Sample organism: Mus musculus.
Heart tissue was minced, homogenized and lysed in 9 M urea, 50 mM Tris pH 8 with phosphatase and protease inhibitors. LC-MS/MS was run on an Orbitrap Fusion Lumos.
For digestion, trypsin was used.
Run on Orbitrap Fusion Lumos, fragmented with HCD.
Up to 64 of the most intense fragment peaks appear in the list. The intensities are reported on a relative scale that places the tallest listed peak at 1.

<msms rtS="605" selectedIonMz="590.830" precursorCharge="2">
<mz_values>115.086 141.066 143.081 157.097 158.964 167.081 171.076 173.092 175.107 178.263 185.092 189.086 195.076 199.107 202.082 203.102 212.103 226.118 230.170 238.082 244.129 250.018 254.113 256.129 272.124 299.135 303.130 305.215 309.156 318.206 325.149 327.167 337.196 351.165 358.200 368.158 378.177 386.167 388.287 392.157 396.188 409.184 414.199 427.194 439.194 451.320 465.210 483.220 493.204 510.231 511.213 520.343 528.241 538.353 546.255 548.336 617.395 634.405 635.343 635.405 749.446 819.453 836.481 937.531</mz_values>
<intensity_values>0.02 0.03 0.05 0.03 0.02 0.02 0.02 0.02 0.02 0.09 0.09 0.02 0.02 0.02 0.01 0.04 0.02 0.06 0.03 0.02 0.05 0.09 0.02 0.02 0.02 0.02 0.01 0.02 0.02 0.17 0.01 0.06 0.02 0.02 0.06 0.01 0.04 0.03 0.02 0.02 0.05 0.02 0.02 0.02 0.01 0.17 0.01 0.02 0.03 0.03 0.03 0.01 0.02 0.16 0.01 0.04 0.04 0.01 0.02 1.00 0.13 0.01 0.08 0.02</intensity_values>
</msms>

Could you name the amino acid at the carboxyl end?
Residue: lysine (K).

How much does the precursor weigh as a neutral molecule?
1179.645 Da [(m/z − 1.00728) × 2].

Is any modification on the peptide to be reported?
Yes. To report: a TMTpro tag on K9.

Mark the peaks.
a2 at 115.086, b2 at 143.081, int. PS-CO at 157.097, int. PS-H2O at 167.081, int. TS-H2O at 171.076, int. AT at 173.092, int. TT-CO at 175.107, int. PS at 185.092, int. TS at 189.086, int. SN at 202.082, int. TT at 203.102, int. NP at 212.103, b3-H2O at 226.118, b3 at 244.129, int. SNP at 299.135, int. TSN at 303.130, cleaved tag at 305.215, b4-H2O at 327.167, int. SNPS at 386.167, b5-H2O at 414.199, y1 at 451.320, y2-H2O at 520.343, b6-H2O at 528.241, y2 at 538.353, b6 at 546.255, y3-H2O at 617.395, y3 at 635.405, y4 at 749.446, y5-NH3 at 819.453, y5 at 836.481, y6 at 937.531

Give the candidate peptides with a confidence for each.
AATTSNPSK[TMTpro]
Confidence: 99%
Alternatives: -

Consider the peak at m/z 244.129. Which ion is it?
At m/z 244.129: b3, corresponding to the first 3 residues (AAT), charge 1+.

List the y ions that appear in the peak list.
y1, y2, y3, y4, y5 and y6.